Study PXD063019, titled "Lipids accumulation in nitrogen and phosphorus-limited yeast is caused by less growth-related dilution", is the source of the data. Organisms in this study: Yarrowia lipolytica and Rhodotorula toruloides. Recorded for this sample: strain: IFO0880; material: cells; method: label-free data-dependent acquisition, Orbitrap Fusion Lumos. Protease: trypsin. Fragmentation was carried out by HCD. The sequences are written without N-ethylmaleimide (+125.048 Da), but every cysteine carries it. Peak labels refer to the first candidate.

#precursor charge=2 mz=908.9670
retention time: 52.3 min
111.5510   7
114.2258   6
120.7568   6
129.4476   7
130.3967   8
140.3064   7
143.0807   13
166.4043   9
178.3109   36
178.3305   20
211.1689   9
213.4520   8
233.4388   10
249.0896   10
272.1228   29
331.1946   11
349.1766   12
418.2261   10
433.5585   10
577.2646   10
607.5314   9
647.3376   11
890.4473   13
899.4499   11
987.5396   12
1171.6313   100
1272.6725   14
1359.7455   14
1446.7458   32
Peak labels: y3 +PSK (331.1946); y4 +S (418.2261); y7 +SAA (647.3376); y10 +LNL (987.5396); y12 +PS (1171.6313); y13 +T (1272.6725); y15 +SS (1446.7458); b2 +AA (143.0807); b3 +E (272.1228)
Candidates, best first:
  AAEVSSTPSLNLSAASPSK: secure, 99%
Modifications: none
Molecular formula: C76H129N21O30
Calculated monoisotopic mass: 1815.9214 Da
Error: -1.1 ppm
Bond coverage: 9 of 18
Residues the ladder does not order: P8-S9, L10-L12, S13-A15, P17-K19